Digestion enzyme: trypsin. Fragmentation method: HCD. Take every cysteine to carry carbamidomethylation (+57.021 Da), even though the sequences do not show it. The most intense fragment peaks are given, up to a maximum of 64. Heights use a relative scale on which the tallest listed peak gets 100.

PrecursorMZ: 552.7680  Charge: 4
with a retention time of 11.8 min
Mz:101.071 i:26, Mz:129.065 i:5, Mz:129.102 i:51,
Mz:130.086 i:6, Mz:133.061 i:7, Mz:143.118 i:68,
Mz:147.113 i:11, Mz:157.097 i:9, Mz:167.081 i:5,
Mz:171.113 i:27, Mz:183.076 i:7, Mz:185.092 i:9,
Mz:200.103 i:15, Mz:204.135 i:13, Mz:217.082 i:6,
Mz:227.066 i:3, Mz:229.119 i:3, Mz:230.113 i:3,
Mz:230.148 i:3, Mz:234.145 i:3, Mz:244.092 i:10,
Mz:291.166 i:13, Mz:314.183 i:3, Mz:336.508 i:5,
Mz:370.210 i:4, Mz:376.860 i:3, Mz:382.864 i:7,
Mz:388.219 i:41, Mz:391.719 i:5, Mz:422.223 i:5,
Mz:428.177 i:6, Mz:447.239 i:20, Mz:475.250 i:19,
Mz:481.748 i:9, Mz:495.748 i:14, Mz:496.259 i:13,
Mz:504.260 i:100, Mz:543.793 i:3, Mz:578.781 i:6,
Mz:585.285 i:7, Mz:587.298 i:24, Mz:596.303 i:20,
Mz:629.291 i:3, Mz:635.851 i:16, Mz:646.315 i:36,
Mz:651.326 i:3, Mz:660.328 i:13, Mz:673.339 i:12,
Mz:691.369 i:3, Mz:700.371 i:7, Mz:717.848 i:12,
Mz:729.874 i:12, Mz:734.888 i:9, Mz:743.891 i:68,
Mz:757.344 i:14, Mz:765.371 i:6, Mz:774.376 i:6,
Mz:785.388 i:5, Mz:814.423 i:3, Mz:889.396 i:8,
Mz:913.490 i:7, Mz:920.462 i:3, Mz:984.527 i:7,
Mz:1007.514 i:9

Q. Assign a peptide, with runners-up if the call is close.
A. GGKAHRGTQNPSQDQGNSPSGK, confident

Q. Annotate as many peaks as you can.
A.
504.260	b10++
129.102	y1-H2O
388.219	y4
646.315	y7
101.071	imm(Q)
587.298	b12-H2O++
447.239	b9++
596.303	b12++
475.250	y5
495.748	b10-NH3++
757.344	y8-NH3
660.328	b13++
204.135	y2
291.166	y3
717.848	b14++
147.113	y1
244.092	internal QD
185.092	internal PS
1007.514	b10
157.097	internal PS-CO
889.396	y9
130.086	y1-NH3
428.177	internal PSQD
774.376	y8
422.223	internal AHRG
167.081	internal PS-H2O
336.508	b10+++
370.210	y4-H2O
651.326	b13-H2O++
230.113	internal TQ
314.183	b4
629.291	y7-NH3